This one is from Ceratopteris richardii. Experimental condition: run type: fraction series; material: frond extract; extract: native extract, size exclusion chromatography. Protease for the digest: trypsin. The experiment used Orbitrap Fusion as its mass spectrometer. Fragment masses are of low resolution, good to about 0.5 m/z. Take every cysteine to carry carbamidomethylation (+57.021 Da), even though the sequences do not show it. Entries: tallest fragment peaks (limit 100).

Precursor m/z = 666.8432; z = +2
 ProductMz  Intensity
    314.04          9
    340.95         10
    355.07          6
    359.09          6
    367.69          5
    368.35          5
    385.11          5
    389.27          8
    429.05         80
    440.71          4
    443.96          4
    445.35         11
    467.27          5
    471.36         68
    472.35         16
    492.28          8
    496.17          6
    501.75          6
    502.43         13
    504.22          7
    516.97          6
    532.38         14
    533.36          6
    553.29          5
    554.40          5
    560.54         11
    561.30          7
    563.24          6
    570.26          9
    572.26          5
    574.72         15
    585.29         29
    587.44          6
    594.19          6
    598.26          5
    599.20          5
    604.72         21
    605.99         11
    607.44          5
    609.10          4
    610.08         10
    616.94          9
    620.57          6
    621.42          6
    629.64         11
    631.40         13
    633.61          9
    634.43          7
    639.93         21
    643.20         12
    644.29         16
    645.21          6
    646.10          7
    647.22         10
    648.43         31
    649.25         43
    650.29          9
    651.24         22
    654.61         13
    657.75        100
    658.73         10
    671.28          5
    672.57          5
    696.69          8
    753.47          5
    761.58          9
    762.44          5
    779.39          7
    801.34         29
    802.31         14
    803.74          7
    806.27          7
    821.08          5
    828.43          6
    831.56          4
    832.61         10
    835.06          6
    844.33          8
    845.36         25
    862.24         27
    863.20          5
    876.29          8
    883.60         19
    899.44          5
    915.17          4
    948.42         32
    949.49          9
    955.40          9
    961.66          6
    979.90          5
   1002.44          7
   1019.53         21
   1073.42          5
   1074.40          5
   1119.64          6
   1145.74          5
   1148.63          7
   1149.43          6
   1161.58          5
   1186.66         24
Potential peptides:
1. ALEAFESNPNIK (confident)
PTMs: none | Monoisotopic mass: 1331.6721 Da | Precursor mass error: -0.2 ppm | Cleavages seen: 9 of 11 | Source protein: Elongation factor Tu (KP509_29G042900, A0A8T2R8Q2) | Position in protein: 247-258 | Protein's organism: Ceratopteris richardii
Peak annotations:
314.04,b_3
385.11,b_4
471.36,y_4
472.35,y_4 13C
504.22,a_5
532.38,b_5
533.36,b_5 13C
574.72,y_10++
585.29,y_5
631.40,y_11++
643.20,b_6-H2O
657.75,p-H2O++
801.34,y_7
802.31,y_7 13C
844.33,b_8-H2O
845.36,b_8-NH3
862.24,b_8
863.20,b_8 13C
948.42,y_8
949.49,y_8 13C
1002.44,y_9-NH3
1019.53,y_9
1073.42,b_10
1148.63,y_10
1186.66,b_11